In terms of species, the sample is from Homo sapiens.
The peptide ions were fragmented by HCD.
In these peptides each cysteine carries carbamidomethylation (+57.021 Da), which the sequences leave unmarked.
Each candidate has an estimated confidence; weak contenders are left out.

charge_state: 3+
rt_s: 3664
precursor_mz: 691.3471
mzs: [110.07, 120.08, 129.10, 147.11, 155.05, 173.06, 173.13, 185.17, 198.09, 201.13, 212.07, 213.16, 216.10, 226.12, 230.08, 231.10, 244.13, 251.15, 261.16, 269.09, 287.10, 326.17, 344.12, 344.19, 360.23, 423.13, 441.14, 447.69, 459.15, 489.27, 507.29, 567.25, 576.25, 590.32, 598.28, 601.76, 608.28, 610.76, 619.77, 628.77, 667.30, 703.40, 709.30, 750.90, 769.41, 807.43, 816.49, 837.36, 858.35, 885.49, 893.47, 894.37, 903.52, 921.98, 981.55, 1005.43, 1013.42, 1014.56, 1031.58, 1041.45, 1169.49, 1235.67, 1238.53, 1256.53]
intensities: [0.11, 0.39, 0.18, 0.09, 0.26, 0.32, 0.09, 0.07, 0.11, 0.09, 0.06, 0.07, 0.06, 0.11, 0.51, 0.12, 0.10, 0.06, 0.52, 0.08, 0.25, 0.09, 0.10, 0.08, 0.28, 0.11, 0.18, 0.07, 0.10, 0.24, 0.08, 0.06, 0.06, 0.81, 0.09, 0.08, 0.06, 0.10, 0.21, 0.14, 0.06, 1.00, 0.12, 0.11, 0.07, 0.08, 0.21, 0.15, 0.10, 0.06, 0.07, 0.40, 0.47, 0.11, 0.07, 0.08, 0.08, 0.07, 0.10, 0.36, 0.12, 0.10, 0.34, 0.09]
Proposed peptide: (carb)-EEDIHRAFQSLLTEVNK
Confidence in the match: 0.90
Modified residues: carbamylation on the N-terminus
Molecular formula: C89H142N26O31
Error: -6.7 ppm
Share of listed intensity explained: 52%
Bond coverage: 10 of 16
Protein match: Serpin B9 (SERPINB9, P50453)
Location: 63-79
Species: Homo sapiens
Observed mass: 2071.019 Da
Marked peaks:
y1 147.11
y2 261.16
y3 360.23
y4 489.27
y5 590.32
y6 703.40
y7 816.49
y8 903.52
y9 1031.58
b1 173.06
y1-H2O 129.10
y2-NH3 244.13
y9-NH3 1014.56
y9-H2O^2 507.29
internal SL-CO 173.13
internal QS-H2O 198.09
internal SL 201.13
internal QS 216.10
internal TE 231.10
internal IH 251.15
internal LTE-H2O 326.17
internal LTE 344.19
imm(H) 110.07
imm(F) 120.08